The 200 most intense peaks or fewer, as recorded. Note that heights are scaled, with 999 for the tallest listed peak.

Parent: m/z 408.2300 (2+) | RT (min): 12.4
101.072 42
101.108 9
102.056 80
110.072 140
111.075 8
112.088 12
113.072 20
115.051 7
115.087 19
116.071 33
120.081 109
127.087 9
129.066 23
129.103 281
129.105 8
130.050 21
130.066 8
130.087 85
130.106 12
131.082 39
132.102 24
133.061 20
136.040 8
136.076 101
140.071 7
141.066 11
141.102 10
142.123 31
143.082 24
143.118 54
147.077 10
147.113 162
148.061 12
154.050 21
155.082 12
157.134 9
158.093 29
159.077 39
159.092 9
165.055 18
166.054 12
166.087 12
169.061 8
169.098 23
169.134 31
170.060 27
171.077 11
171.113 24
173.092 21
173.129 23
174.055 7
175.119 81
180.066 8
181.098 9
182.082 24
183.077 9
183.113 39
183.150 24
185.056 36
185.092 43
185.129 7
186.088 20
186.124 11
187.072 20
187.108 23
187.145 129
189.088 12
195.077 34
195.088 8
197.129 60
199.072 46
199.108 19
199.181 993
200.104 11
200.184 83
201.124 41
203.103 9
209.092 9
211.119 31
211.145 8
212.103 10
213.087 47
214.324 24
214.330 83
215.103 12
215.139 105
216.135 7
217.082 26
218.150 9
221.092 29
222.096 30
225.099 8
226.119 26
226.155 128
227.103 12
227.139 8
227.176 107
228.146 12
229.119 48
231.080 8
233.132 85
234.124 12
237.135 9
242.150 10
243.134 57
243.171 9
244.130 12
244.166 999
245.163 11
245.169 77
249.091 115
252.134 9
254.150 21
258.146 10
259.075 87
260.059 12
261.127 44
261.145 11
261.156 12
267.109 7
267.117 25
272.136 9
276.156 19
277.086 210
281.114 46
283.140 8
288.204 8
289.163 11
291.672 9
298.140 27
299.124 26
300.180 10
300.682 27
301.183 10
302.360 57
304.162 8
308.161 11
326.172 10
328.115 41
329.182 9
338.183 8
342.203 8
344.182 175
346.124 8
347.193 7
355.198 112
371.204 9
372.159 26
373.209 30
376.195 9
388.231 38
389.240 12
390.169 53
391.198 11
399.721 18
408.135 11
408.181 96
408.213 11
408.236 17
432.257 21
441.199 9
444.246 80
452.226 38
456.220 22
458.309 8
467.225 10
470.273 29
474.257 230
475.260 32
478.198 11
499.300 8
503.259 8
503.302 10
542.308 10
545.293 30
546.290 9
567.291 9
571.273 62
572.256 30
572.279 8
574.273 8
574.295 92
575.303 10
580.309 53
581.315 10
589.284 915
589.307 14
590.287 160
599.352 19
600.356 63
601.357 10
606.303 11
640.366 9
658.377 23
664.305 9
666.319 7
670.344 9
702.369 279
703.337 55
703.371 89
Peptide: LIDTEPK
Reliability: very high
Mods: none | Elemental formula: C36H62N8O13 | Intensity explained: 54% | Cleavages seen: 6 of 6 | Order not shown by the fragments: none
Peak labels: {"147.113": "y1", "244.166": "y2", "373.209": "y3", "474.257": "y4", "589.284": "y5", "702.369": "y6", "227.176": "b2", "342.203": "b3", "129.103": "y1-H2O", "130.087": "y1-NH3", "226.155": "y2-H2O", "227.139": "y2-NH3", "355.198": "y3-H2O", "229.119": "y4-NH3++", "571.273": "y5-H2O", "572.256": "y5-NH3", "199.181": "a2", "399.721": "p-NH3++", "189.088": "int(DT-CO)", "199.072": "int(DT-H2O)", "199.108": "int(EP-CO)", "209.092": "int(EP-H2O)", "217.082": "int(DT)", "227.103": "int(EP)", "328.115": "int(DTE-H2O)", "346.124": "int(DTE)", "101.108": "Imm-K", "102.056": "Imm-E", "200.184": "a2 isotope", "245.169": "y2 isotope", "475.260": "y4 isotope", "572.279": "y5-H2O isotope", "590.287": "y5 isotope", "703.371": "y6 isotope"}

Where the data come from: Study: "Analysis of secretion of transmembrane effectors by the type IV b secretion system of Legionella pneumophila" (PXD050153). The sample material stems from Legionella pneumophila. Digestion enzyme: trypsin. Fragmentation by HCD; spectra measured on Q Exactive.